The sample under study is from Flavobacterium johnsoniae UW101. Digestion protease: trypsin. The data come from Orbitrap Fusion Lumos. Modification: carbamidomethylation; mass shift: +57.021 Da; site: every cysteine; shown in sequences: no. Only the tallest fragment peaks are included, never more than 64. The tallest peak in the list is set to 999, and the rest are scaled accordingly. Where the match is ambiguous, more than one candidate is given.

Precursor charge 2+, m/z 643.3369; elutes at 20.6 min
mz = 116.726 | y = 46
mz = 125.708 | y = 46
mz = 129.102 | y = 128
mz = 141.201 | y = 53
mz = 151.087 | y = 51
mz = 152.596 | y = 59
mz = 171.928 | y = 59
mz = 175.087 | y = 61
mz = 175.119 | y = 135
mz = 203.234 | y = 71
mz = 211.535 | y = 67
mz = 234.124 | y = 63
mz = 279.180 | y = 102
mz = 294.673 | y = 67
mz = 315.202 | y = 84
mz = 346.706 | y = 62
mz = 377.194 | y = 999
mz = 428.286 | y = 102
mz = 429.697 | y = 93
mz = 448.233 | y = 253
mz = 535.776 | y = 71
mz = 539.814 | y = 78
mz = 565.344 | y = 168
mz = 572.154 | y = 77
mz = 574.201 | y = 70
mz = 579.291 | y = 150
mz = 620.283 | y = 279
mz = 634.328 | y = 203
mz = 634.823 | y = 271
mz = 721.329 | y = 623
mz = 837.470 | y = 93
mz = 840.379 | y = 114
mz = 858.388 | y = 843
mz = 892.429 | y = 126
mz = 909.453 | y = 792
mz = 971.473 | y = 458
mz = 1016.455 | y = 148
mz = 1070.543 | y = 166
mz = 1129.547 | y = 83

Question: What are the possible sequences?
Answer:
1. KSVLHTGDCLR 0.99

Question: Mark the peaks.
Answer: y1 at 175.12 | b3 at 315.20 | b4 at 428.29 | y7^2+ at 429.70 | y3 at 448.23 | y9^2+ at 535.78 | b5 at 565.34 | y10^2+ at 579.29 | y5 at 620.28 | precursor-H2O^2+ at 634.33 | precursor-NH3^2+ at 634.82 | y6 at 721.33 | y7-H2O at 840.38 | y7 at 858.39 | y8 at 971.47 | y9 at 1070.54

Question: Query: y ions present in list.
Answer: y1, y3, y5, y6, y7, y8, y9 and y10.

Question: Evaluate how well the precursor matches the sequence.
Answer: The computed m/z is 643.3377; the error is therefore -1.2 ppm.

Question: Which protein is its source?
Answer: Two component regulator three Y domain protein (Fjoh_0602, A5FMD2), residues 1608 to 1618.